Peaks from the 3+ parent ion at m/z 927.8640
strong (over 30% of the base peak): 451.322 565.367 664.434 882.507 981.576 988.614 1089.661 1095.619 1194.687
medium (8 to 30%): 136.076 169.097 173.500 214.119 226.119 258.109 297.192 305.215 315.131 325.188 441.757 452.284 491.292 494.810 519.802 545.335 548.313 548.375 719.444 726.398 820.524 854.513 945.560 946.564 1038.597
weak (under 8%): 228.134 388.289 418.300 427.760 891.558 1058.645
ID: [+304.2071]-FLPGYVGGVQEGAITPAGVVNK[+304.2071]
Estimated confidence: very strong, 99%
Modified residues: a TMTpro tag on the N-terminus and a TMTpro tag on K22; Formula: C116[13C]14H207N27[15N]4O35; Monoisotopic mass: 2780.5722 Da; Bonds covered: 14 of 21; Source protein: 7-dehydrocholesterol reductase (Dhcr7, O88455); Organism: Mus musculus; Observed mass: 2780.570 Da; Stretches of unproven order: P3-G4, Q10-I14, G18-V19, V20-N21
Interpreted peaks: 136.076 [immonium Y]; 169.097 [internal PA]; 214.119 [internal VN]; 226.119 [internal PAG]; 228.134 [internal VQ]; 258.109 [internal QE]; 305.215 [intact tag]; 315.131 [internal QEG]; 325.188 [internal PAGV]; 451.322 [y1]; 452.284 [b1]; 494.810 [y7(2+)]; 545.335 [y8(2+)]; 565.367 [b2]; 664.434 [y3]; 719.444 [b4]; 820.524 [y5]; 854.513 [a5]; 882.507 [b5]; 891.558 [y6]; 981.576 [b6]; 988.614 [y7]; 1038.597 [b7]; 1089.661 [y8]; 1095.619 [b8]; 1194.687 [b9]

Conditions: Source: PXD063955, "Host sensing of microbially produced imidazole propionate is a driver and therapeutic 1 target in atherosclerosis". The sample under study is from Mus musculus. Digested with trypsin. Run on Orbitrap Fusion, fragmented with HCD.